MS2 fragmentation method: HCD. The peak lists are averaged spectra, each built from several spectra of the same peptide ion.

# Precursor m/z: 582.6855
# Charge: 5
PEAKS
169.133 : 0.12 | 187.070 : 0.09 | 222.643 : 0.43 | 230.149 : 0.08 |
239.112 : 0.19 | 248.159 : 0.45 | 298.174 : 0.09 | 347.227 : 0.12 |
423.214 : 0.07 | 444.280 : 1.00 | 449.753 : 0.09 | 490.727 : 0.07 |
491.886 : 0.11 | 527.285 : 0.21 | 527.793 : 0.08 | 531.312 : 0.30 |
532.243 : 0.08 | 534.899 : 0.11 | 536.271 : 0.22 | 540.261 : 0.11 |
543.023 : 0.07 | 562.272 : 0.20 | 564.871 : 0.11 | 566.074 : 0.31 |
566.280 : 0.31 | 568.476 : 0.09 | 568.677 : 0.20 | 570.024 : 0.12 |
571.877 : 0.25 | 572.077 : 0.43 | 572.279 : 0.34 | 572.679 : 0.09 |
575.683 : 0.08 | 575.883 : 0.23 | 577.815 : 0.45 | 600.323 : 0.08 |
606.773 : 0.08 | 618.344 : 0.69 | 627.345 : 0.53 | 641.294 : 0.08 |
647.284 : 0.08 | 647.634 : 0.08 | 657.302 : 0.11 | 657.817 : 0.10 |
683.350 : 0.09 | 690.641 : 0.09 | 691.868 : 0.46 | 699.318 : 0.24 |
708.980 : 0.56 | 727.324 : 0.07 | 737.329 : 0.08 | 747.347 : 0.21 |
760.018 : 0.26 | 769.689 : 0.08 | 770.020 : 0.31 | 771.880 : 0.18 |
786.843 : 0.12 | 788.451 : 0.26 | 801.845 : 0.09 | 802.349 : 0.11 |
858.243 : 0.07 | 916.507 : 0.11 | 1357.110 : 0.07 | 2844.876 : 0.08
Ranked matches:
  ADYEK(hex)HKVYAC(cam)EVTHQGLSSPVTK	55%
  ADYEKHK(hex)VYAC(cam)EVTHQGLSSPVTK	45%
Fragment annotation for the first candidate:
187.070 → b2+
222.643 → y4++
230.149 → y2-H2O+
239.112 → TH internal
248.159 → y2+
298.174 → PVT internal
347.227 → y3+
444.280 → y4+
449.753 → y9-H2O++
527.285 → y10++
527.793 → y10++ 13C
531.312 → y5+
568.476 → y23^5
568.677 → y23^5 13C
577.815 → y11++
618.344 → y6+
627.345 → y12++
683.350 → y13-NH3++
691.868 → y13++
771.880 → y14++
788.451 → y8+
916.507 → y9+